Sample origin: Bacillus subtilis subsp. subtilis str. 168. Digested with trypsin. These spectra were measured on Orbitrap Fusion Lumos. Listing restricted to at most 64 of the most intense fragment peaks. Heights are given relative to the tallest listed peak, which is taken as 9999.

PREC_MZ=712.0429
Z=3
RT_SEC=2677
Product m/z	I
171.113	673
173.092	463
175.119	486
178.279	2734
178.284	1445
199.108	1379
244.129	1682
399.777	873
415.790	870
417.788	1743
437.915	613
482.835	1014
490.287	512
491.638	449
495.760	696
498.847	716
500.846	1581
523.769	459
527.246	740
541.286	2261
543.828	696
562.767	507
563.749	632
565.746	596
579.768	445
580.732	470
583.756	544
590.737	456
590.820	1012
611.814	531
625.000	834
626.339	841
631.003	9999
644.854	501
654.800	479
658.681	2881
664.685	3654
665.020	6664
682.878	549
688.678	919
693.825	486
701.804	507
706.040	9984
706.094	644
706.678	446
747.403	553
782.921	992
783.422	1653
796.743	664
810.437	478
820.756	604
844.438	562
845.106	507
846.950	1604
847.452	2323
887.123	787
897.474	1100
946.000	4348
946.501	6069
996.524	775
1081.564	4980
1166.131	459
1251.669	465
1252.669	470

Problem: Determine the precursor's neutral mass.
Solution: It is 2133.107 Da, since (m/z − 1.00728) × 3 gives that value.

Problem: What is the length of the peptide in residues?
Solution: Residues: 21.

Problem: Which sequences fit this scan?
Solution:
1. AATPTGAAEIAVPHTTDLIER (99%)

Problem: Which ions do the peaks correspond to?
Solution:
631.003 y18^3
706.040 parent-H2O^3
665.020 y19^3 iso1
946.501 y18^2 iso1
1081.564 y9
946.000 y18^2
664.685 y19^3
847.452 y7
541.286 y9^2
244.129 b3
783.422 y14^2 iso1
846.950 y16^2
897.474 y17^2
590.820 y10^2
782.921 y14^2
626.339 y11^2
996.524 y19^2
527.246 int. PTGAAE
747.403 y13^2
682.878 y12^2
175.119 y1
1252.669 y11 iso1
1251.669 y11